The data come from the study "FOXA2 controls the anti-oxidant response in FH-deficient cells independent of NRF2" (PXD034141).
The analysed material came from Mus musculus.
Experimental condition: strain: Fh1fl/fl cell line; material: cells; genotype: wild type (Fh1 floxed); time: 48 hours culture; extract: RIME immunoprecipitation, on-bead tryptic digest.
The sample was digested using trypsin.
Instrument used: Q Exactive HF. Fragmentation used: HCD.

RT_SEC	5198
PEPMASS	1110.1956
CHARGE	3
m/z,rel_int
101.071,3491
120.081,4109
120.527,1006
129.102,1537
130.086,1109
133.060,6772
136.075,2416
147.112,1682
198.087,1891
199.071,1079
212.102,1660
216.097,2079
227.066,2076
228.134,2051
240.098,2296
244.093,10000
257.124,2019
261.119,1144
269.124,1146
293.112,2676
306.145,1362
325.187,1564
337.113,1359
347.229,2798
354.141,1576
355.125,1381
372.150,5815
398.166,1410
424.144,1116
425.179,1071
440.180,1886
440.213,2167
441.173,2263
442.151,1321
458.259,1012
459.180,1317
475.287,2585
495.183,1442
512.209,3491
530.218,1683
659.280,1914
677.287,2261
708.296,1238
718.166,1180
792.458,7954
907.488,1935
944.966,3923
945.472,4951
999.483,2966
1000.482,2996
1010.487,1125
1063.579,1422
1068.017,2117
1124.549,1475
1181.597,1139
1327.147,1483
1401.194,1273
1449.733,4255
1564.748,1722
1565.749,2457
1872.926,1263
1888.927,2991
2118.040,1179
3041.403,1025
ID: DQQSAFYEILNMPNLN(+0.98)EEQRN(+0.98)GFIQSLK
Est. probability: 95%
Modified residues: deamidation on N16 and deamidation on N21
Elemental formula: C145H222N38O50S
Theoretical neutral mass: 3327.5718 Da
Mass error: -2.0 ppm
Cleavages seen: 15 of 27
Protein match: Immunoglobulin G-binding protein A (spa, P38507)
Neutral mass: 3327.565 Da
Fragment annotation: 244.09 = b2 | 792.46 = y7 | 372.15 = b3 | 945.47 = y16²⁺ 13C | 1449.73 = y12 | 120.08 = imm. F | 944.97 = y16²⁺ | 101.07 = imm. Q | 512.21 = b5-H2O | 1888.93 = y16 | 347.23 = y3 | 293.11 = int. YE | 475.29 = y4 | 1565.75 = y13 13C | 136.08 = imm. Y | 441.17 = b4-H2O | 677.29 = b6 | 440.21 = int. PNLN(+0.98) | 216.10 = a2 | 227.07 = b2-NH3 | 228.13 = int. LN | 257.12 = int. QQ | 907.49 = y8 | 659.28 = b6-H2O | 440.18 = int. FYE | 1564.75 = y13 | 530.22 = b5 | 147.11 = y1 | 212.10 = int. PN | 354.14 = b3-H2O | 325.19 = int. PNL | 129.10 = y1-H2O | 1063.58 = y9 | 355.13 = b3-NH3 | 306.15 = int. SAF | 442.15 = b4-NH3 | 459.18 = b4 | 1010.49 = y17²⁺ | 130.09 = y1-NH3 | 458.26 = y4-NH3